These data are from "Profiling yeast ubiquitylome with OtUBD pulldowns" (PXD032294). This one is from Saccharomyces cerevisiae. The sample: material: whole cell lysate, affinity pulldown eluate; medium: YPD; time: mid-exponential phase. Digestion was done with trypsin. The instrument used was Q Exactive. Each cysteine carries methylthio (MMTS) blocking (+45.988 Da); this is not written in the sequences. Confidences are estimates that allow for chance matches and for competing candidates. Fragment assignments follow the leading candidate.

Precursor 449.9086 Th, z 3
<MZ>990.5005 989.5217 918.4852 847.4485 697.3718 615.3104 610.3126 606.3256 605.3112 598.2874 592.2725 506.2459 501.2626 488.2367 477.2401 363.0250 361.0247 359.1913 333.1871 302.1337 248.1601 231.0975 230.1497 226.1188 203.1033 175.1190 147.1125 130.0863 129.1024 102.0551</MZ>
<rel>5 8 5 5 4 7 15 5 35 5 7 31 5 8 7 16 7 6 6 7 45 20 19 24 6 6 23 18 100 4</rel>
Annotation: [(147.1125, "y1"), (248.1601, "y2"), (506.2459, "y4"), (605.3112, "y5"), (847.4485, "y7"), (918.4852, "y8"), (989.5217, "y9"), (610.3126, "y11^2+"), (230.1497, "b2"), (359.1913, "b3"), (501.2626, "b5"), (615.3104, "b6"), (129.1024, "y1-H2O"), (130.0863, "y1-NH3"), (488.2367, "y4-H2O"), (598.2874, "b6-NH3"), (203.1033, "TE-CO internal"), (231.0975, "TE internal"), (302.1337, "TEA internal"), (102.0551, "imm E")]
Ranking:
1. KTEAANKVEETK | 99%
Chemical formula: C56H98N16O22
Theoretical neutral mass: 1346.7042 Da
Explained intensity: 81%
From protein: Protein ZEO1 (ZEO1, Q08245)
Residues whose order the peaks leave open: none